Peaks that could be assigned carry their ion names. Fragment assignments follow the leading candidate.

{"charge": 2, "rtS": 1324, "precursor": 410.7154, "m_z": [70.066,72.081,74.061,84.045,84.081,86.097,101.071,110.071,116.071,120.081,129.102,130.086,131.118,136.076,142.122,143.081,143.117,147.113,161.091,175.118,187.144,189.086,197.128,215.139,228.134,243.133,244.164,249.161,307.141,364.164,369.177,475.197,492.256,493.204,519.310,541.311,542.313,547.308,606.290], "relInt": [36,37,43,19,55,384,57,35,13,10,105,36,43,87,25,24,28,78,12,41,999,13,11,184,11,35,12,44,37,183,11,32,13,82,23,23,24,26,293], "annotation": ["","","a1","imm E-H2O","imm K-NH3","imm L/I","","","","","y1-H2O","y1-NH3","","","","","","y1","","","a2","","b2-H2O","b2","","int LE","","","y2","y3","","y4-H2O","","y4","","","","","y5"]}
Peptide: TILEGC[+57.0215]K (0.99)
PTMs: carbamidomethylation on C6; Chemical formula: C34H61N9O12S; Mass error: +0.3 ppm; Explained intensity: 80%; Bonds covered: 5 of 6; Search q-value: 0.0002; From protein: alanine transaminase (A0A7M7GC84); Order not shown by the fragments: T1-I2

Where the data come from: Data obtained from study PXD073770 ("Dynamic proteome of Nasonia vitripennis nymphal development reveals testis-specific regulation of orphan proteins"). Organism of origin: Nasonia vitripennis. The digestion used trypsin. MS instrument: Q Exactive HF.